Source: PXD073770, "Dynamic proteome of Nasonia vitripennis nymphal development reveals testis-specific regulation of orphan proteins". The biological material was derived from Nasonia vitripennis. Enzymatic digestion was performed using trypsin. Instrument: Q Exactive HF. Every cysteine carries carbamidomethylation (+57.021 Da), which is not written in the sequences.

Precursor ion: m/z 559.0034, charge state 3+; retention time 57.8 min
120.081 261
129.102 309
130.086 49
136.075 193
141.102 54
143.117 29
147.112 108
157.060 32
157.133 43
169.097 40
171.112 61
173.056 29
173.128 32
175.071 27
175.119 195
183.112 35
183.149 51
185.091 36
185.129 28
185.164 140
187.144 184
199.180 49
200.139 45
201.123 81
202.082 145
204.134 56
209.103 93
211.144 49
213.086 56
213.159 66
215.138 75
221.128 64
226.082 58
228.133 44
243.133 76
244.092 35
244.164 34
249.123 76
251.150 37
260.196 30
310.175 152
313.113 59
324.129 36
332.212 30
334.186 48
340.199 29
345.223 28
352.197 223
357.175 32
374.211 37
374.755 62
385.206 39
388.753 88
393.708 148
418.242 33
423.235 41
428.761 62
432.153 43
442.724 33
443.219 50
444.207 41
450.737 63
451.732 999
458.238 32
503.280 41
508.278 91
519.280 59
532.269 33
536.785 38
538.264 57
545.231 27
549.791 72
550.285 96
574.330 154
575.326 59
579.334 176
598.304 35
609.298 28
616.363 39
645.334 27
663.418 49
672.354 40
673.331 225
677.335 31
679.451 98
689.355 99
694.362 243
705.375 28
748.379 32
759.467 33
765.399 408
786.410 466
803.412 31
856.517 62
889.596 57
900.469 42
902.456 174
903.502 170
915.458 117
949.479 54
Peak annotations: {"175.12": "y(1) +R", "374.21": "y(3) +AQ", "574.33": "y(5) +SI", "689.36": "y(6) +D", "786.41": "y(7) +P", "393.71": "y(7) 2+", "171.11": "b(2) +IG", "679.45": "b(7)", "388.75": "b(8) 2+ +P", "759.47": "b(8)-NH3", "143.12": "a(2)"}
Best candidate: IGVAKPLPIPDSIAQR
Chance of being right: 99%
Modified residues: none | Chemical formula: C76H131N21O21 | Intensity explained: 16% | Neutral mass: 1673.988 Da | Order not fixed by the main ion series: I1-G2, V3-L7, S12-I13, A14-Q15